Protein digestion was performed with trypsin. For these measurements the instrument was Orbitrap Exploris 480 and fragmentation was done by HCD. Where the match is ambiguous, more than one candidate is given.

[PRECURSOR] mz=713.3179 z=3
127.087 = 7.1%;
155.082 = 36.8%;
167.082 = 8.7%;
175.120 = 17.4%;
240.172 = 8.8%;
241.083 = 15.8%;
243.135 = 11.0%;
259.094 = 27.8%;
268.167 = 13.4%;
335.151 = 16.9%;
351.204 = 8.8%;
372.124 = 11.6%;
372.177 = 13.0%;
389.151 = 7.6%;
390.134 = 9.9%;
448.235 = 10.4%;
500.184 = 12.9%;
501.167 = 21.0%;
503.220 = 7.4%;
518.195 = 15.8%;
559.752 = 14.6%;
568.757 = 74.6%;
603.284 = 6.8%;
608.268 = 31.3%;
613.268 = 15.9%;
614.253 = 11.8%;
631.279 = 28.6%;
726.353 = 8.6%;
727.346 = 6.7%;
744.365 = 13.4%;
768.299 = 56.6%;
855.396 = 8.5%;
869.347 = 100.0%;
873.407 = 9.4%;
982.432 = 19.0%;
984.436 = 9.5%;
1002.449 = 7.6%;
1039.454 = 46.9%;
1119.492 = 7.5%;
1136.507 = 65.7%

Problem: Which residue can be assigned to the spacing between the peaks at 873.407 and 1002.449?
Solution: The observed gap, 129.042, agrees with the residue mass of glutamate (E), 129.043.

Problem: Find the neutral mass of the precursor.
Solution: The neutral mass is 2136.932 Da, from (m/z − 1.00728) × 3.

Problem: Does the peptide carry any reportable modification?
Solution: Yes, this peptide carries carbamidomethylation on C13, carbamidomethylation on C14 and carbamidomethylation on C16.

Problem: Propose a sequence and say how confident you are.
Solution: QMEELIEEPGLTC[Carbamidomethyl]C[Carbamidomethyl]IC[Carbamidomethyl]R
How sure: 0.99

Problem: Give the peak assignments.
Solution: 127.087 PG-CO internal; 155.082 PG internal; 175.120 y1; 241.083 EE-H2O internal; 243.135 EL internal; 259.094 EE internal; 268.167 PGL internal; 335.151 y2; 372.124 b3-NH3; 372.177 EEL internal; 389.151 b3; 390.134 MEE internal; 448.235 y3; 500.184 b4-H2O; 501.167 b4-NH3; 503.220 MEEL internal; 518.195 b4; 559.752 y9-H2O++; 568.757 y9++; 603.284 a5; 608.268 y4; 613.268 b5-H2O; 614.253 b5-NH3; 631.279 b5; 726.353 b6-H2O; 744.365 b6; 768.299 y5; 855.396 b7-H2O; 869.347 y6; 873.407 b7; 982.432 y7; 984.436 b8-H2O; 1002.449 b8; 1039.454 y8; 1136.507 y9